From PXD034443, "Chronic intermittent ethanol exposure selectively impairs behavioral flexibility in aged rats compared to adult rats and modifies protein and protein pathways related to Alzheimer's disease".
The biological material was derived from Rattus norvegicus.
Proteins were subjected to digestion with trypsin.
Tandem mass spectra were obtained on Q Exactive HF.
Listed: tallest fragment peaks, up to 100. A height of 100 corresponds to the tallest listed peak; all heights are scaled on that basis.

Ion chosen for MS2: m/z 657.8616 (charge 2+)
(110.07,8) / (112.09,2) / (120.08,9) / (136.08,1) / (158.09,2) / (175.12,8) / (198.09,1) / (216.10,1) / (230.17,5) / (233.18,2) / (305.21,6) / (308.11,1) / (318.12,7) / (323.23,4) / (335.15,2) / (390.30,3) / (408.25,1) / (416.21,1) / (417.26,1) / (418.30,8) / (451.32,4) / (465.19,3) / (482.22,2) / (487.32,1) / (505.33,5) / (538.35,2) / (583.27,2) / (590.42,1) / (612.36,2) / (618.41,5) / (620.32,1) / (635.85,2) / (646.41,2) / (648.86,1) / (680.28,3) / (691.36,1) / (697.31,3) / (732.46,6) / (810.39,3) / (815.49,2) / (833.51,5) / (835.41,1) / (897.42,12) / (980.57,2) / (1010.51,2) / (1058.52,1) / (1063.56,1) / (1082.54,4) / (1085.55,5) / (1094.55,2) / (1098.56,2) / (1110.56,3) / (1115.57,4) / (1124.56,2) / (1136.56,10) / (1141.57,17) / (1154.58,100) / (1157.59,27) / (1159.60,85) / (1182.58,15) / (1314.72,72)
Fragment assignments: 175.12 (y1), 335.15 (y2), 482.22 (y3), 583.27 (y4), 697.31 (y5), 810.39 (y6), 897.42 (y7), 418.30 (b1), 505.33 (b2), 618.41 (b3), 732.46 (b4), 833.51 (b5), 980.57 (b6), 158.09 (y1-NH3), 318.12 (y2-NH3), 465.19 (y3-NH3), 680.28 (y5-NH3), 487.32 (b2-H2O), 815.49 (b5-H2O), 390.30 (a1), 590.42 (a3), 648.86 (p-H2O^2), 1314.72 (p), 112.09 (immonium R-NH3), 120.08 (immonium F), 305.21 (tag ion)
Proposed peptide: [TMTpro]-ISINTFC[Carbamidomethyl]R, 99%
Formula: C51[13C]7H96N14[15N]2O16S; Error: +0.0 ppm; Matched intensity: 35%; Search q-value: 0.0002; Protein's organism: Rattus norvegicus; Observed mass: 1313.709 Da; Order taken from the database: none